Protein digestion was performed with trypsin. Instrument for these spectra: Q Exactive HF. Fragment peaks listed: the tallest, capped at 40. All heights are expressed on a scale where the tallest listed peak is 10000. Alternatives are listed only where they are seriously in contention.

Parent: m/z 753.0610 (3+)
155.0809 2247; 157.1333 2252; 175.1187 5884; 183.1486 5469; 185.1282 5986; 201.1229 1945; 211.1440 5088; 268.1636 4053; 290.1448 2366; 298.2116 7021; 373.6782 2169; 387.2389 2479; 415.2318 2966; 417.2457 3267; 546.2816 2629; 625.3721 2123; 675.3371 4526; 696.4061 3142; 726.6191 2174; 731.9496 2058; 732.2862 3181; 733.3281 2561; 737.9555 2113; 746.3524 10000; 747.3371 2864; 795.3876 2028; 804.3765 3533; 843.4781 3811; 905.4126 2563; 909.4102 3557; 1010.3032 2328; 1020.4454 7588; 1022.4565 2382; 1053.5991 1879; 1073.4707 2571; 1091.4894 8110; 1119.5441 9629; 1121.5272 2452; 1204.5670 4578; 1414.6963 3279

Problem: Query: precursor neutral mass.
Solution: 2256.161 Da. Working: subtract the proton mass 1.00728 from the m/z, then multiply by 3.

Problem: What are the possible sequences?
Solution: IAIMPGIFPIIADTEEEAQAK
Confidence: 0.99
Other candidates: nothing close

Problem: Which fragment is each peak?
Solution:
417.25	y4+
546.28	y5+
675.34	y6+
804.38	y7+
905.41	y8+
1020.45	y9+
1091.49	y10+
1204.57	y11+
1414.70	y13+
185.13	b2+
298.21	b3+
696.41	b7+
843.48	b8+
1053.60	b10+
201.12	y2-NH3+
1073.47	y10-H2O+
157.13	a2+
155.08	int(PG)
183.15	int(PI-CO)
211.14	int(PI)
268.16	int(PGI)
415.23	int(PGIF)
625.37	int(PGIFPI)